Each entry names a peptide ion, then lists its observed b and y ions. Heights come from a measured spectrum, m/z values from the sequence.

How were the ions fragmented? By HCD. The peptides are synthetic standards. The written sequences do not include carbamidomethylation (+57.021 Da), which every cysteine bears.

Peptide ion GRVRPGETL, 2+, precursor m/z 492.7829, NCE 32
132.102	70	y1
214.130	30	b2
233.150	100	y2
376.712	100	b7(2+)
386.222	10	y7(2+)
427.236	30	b8(2+)
464.272	20	y8(2+)
469.299	30	b4
516.266	70	y5
672.367	30	y6
771.436	90	y7

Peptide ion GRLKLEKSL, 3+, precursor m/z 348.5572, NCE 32
132.102	25	y1
214.130	100	b2
219.134	11	y2
228.158	3	b4(2+)
284.700	20	b5(2+)
295.181	1	y5(2+)
327.214	36	b3
347.229	20	y3
349.221	6	b6(2+)
359.229	1	y6(2+)
413.269	40	b7(2+)
455.309	93	b4
456.785	11	b8(2+)
476.271	15	y4
568.393	22	b5
589.356	4	y5
697.436	58	b6
717.451	2	y6
825.531	2	b7

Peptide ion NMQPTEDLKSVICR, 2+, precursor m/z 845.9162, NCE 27
175.119	3	y1
246.091	22	b2
335.150	4	y2
374.149	37	b3
448.234	5	y3
547.302	4	y4
634.334	13	y5
659.345	58	y11(2+)
723.375	17	y12(2+)
762.429	7	y6
788.895	6	y13(2+)
875.513	10	y7
990.540	9	y8
1057.498	3	b9
1119.583	5	y9
1220.630	4	y10
1317.683	100	y11

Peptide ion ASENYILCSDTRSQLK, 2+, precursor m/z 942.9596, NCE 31
147.113	7	y1
260.197	6	y2
288.119	4	b3
402.162	17	b4
565.225	44	b5
604.309	4	y10(2+)
678.309	14	b6
732.436	33	y6
742.382	13	y12(2+)
799.404	13	y13(2+)
863.925	5	y14(2+)
1094.526	69	y9
1207.610	100	y10
1320.694	40	y11

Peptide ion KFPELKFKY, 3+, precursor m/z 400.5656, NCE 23
182.081	17	y1
276.171	13	b2
293.173	4	y4(2+)
310.176	3	y2
349.715	100	y5(2+)
372.226	7	b6(2+)
373.223	1	b3
445.760	5	b7(2+)
457.245	22	y3
462.763	76	y7(2+)
502.266	25	b4
509.808	8	b8(2+)
536.297	57	y8(2+)
585.340	9	y4
615.350	5	b5
698.424	3	y5
743.445	5	b6
827.466	2	y6
890.513	2	b7
924.519	1	y7

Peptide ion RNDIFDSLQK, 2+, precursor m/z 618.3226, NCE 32
147.113	55	y1
275.171	30	y2
386.178	35	b3
388.255	10	y3
424.698	10	b7(2+)
475.287	45	y4
499.262	25	b4
590.314	5	y5
646.331	15	b5
737.383	5	y6
761.358	100	b6
848.390	75	b7
850.467	10	y7
961.474	75	b8
1089.532	45	b9

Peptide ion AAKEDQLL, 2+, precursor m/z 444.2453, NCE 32
132.102	100	y1
143.081	13	b2
245.186	24	y2
258.127	1	b5(2+)
271.176	7	b3
322.156	8	b6(2+)
400.219	16	b4
515.246	25	b5
643.305	78	b6
745.409	9	y6
756.389	14	b7
816.446	3	y7

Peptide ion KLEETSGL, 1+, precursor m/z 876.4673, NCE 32
189.123	19	y2
242.186	39	b2
276.155	35	y3
371.229	95	b3
377.203	39	y4
500.271	100	b4
506.246	20	y5
601.319	85	b5
635.288	30	y6
688.351	74	b6
745.373	53	b7
748.372	18	y7

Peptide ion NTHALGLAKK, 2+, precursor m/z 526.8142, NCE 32
147.113	36	y1
216.098	9	b2
275.208	16	y2
346.245	10	y3
353.157	21	b3
419.269	100	y8(2+)
424.194	25	b4
453.761	1	b9(2+)
459.329	3	y4
469.793	26	y9(2+)
516.350	21	y5
537.278	14	b5
594.299	13	b6
629.434	30	y6
700.472	56	y7
707.383	19	b7
778.421	20	b8
837.531	32	y8
906.516	6	b9
938.578	1	y9

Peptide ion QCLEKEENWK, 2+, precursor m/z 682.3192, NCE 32
147.113	82	y1
289.096	61	b2
333.192	71	y2
447.235	54	y3
576.278	39	y4
618.290	25	y9(2+)
705.320	75	y5
833.415	100	y6
962.458	79	y7
1075.542	100	y8